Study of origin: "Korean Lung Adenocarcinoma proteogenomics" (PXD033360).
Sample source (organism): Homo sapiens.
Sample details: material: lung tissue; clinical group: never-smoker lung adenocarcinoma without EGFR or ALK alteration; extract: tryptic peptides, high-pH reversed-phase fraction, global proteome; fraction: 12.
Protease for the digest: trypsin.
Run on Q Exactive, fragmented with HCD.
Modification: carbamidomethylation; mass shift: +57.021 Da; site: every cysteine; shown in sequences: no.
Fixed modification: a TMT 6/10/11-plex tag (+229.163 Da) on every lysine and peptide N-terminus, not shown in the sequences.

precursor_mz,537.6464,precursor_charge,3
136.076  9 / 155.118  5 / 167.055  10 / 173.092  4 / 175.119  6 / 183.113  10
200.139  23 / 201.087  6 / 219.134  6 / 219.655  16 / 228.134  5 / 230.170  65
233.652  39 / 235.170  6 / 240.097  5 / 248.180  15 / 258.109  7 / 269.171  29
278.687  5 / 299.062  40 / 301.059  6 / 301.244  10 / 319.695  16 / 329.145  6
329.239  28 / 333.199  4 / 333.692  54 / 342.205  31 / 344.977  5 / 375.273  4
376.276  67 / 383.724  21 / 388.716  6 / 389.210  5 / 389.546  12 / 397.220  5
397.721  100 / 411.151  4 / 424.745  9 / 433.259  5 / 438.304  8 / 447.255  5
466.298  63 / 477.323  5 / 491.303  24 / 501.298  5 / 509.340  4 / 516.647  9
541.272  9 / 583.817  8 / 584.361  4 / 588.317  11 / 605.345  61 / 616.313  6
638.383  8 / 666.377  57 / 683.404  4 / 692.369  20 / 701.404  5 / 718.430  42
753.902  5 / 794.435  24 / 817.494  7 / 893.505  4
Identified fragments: 376.276 (y1+) | 491.303 (y2+) | 605.345 (y3+) | 718.430 (y4+) | 817.494 (y5+) | 329.239 (b1+) | 466.298 (b2+) | 233.652 (b2++) | 269.171 (b3++) | 666.377 (b4+) | 333.692 (b4++) | 794.435 (b5+) | 397.721 (b5++) | 893.505 (b6+) | 447.255 (b6++) | 588.317 (y3-NH3+) | 701.404 (y4-NH3+) | 388.716 (b5-H2O++) | 389.210 (b5-NH3++) | 301.244 (a1+) | 438.304 (a2+) | 509.340 (a3+) | 638.383 (a4+) | 173.092 (internal-AE-CO) | 200.139 (internal-QV-CO) | 201.087 (internal-AE) | 228.134 (internal-QV) | 240.097 (internal-EQ-H2O) | 258.109 (internal-EQ) | 329.145 (internal-AEQ) | 230.170 (cleaved tag)
Best match: VHAEQVLNDK 99%
Theoretical neutral mass: 1609.9194 Da
Bond coverage: 9 of 9
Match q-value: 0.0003
Order taken from the database: none